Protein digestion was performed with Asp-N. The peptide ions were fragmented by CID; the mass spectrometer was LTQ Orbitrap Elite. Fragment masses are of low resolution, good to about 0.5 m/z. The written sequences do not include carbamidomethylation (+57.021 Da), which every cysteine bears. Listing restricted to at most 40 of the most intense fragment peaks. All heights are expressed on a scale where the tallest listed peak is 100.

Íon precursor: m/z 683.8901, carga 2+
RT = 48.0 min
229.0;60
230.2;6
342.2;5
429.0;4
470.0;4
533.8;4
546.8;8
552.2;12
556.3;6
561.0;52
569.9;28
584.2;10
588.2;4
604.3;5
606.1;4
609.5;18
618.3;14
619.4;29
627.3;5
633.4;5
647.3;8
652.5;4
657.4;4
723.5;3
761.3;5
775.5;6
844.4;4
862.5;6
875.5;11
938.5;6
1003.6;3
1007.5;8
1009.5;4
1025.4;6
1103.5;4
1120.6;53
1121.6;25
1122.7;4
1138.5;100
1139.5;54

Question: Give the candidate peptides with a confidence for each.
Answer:
#1 EAYKNKKYIPL | 99%

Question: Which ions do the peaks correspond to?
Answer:
229.0  y2
342.2  y3
633.4  y5
761.3  y6
875.5  y7
1003.6  y8
584.2  y9²⁺
619.4  y10²⁺
606.1  b5
862.5  b7
1025.4  b8
1138.5  b9
569.9  b9²⁺
618.3  b10²⁺
588.2  b5-H2O
844.4  b7-H2O
1007.5  b8-H2O
1120.6  b9-H2O
561.0  b9-H2O²⁺
609.5  b10-H2O²⁺
1121.6  b9-H2O iso1
1139.5  b9 iso1

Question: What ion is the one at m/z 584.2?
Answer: The identity of the m/z 584.2 peak is y9²⁺: the last 9 residues (YKNKKYIPL), charge 2+.

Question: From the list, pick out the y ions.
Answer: y2, y3, y5, y6, y7, y8, y9 and y10.

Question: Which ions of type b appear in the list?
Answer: b5, b7, b8, b9 and b10.

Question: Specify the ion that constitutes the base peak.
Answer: The m/z 1138.5 peak is b9, meaning the first 9 residues (EAYKNKKYI), charge 1+.